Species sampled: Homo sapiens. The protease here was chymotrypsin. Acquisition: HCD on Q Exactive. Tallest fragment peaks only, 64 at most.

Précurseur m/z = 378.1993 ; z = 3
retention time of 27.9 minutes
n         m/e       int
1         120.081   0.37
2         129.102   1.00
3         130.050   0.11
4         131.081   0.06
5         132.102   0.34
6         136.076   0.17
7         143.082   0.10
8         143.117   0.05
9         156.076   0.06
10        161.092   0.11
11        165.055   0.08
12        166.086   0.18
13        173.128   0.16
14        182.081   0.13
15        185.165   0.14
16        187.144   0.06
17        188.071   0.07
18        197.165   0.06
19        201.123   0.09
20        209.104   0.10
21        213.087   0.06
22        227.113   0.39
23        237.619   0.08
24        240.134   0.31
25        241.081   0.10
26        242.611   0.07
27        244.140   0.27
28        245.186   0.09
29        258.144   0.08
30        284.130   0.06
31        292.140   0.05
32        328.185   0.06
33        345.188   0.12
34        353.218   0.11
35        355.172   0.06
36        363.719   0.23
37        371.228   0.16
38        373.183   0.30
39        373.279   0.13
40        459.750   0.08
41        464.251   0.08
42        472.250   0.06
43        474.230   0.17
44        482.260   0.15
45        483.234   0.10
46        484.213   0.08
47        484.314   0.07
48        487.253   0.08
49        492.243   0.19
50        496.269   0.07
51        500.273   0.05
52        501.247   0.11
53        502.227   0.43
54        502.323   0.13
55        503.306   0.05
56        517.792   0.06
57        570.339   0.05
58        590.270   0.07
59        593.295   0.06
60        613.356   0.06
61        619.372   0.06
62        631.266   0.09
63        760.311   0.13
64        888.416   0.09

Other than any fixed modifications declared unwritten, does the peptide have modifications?
None to report.

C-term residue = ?
L/I, that is, leucine or isoleucine.

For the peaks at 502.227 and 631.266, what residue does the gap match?
The observed gap, 129.039, agrees with the residue mass of glutamate (E), 129.043.

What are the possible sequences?
* SREEEEKLL, probability 99%

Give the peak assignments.
| m/z | ion |
|---|---|
| 132.102 | y1 |
| 245.186 | y2 |
| 373.279 | y3 |
| 187.144 | y3^2 |
| 502.323 | y4 |
| 244.140 | b2 |
| 373.183 | b3 |
| 502.227 | b4 |
| 631.266 | b5 |
| 760.311 | b6 |
| 501.247 | b8^2 |
| 484.314 | y4-H2O |
| 613.356 | y5-H2O |
| 227.113 | b2-NH3 |
| 355.172 | b3-H2O |
| 484.213 | b4-H2O |
| 242.611 | b4-H2O^2 |
| 492.243 | b8-H2O^2 |
| 345.188 | a3 |
| 474.230 | a4 |
| 353.218 | int EKL-H2O |
| 371.228 | int EKL |
| 500.273 | int EEKL |

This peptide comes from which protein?
Cell division cycle 5-like protein (CDC5L, Q99459), residues 64 to 72.

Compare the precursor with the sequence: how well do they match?
Calculation gives m/z 378.1997, hence an error of -1.0 ppm.

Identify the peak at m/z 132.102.
m/z 132.102 is assigned as y1, that is, the last residue (L), charge 1+.